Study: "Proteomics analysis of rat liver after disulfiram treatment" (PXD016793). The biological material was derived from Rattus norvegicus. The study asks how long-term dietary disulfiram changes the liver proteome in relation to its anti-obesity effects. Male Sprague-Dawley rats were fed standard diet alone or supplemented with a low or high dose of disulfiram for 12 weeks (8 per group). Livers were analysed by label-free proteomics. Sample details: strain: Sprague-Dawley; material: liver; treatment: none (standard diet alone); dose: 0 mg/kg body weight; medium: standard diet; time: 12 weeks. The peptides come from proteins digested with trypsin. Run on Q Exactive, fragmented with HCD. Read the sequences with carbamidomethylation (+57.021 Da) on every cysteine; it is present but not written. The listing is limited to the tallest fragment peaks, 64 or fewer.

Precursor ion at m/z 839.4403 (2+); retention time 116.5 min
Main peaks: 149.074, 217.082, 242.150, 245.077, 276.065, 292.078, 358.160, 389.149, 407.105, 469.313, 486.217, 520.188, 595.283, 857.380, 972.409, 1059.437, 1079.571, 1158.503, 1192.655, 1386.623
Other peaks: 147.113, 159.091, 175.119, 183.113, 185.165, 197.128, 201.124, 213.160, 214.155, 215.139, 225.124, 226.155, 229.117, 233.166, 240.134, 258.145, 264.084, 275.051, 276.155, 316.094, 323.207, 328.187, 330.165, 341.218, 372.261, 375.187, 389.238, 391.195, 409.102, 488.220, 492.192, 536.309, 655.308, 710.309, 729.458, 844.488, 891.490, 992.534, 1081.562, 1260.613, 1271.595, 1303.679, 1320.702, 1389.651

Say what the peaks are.
* 147.113 = y1 +K
* 276.155 = y2 +E
* 389.238 = y3 +I
* 536.309 = y4 +F
* 891.490 = y8
* 992.534 = y9 +T
* 1079.571 = y10 +S
* 1192.655 = y11 +I
* 1320.702 = y12 +Q
* 245.077 = b2 +DE
* 358.160 = b3 +I
* 486.217 = b4 +Q
* 258.145 = y2-H2O
* 1303.679 = y12-NH3
* 217.082 = a2
* 330.165 = a3

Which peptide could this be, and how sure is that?
1) DEIQISTGNALFIEK | 0.99
Further peaks fit a co-eluting peptide: MCDLVSDFDGFSER [z=2] - y1 175.119, b2 292.078, y3 391.195, b3 407.105, b4 520.188, y5 595.283, y6 710.309, y7 857.380, y8 972.409, y9 1059.437, y10 1158.503, y11 1271.595, y12 1386.623